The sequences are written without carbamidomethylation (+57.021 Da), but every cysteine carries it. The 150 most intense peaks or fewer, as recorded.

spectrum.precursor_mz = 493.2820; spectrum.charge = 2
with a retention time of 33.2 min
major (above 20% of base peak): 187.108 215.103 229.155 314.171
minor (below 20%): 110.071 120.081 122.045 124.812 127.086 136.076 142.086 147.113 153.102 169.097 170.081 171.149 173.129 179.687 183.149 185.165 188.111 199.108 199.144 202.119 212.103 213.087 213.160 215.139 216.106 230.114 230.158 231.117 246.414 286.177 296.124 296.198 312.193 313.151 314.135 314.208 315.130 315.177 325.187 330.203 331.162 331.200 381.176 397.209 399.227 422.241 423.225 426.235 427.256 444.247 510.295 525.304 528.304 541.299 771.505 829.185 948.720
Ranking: {"DVVLTQTPL": "99%"}
Modifications: none
Calculated monoisotopic mass: 984.5492 Da
Matched intensity: 81%
Bonds covered: 6 of 8
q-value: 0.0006
Peptide ends: one end was not made by the enzyme
Peak identities:
171.15 internal VV-CO
185.17 internal VL-CO
187.11 a2
188.11 a2 iso1
199.11 internal TP
199.14 internal VV
202.12 internal TQ-CO
212.10 internal TQ-H2O
213.16 internal VL
215.10 b2
215.14 internal LT
216.11 b2 iso1
229.16 y2
230.11 internal TQ
230.16 y2 iso1
231.12 internal TQ iso1
286.18 a3
296.20 internal VLT-H2O
312.19 y3-H2O
313.15 internal TQT-H2O
314.17 b3
314.21 internal VLT
315.18 b3 iso1
330.20 y3
331.16 internal TQT
427.26 b4
444.25 internal LTQT
510.30 b5-H2O
528.30 b5
541.30 y5-H2O

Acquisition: The peptides result from digestion with trypsin. What were the spectra measured on? Q Exactive.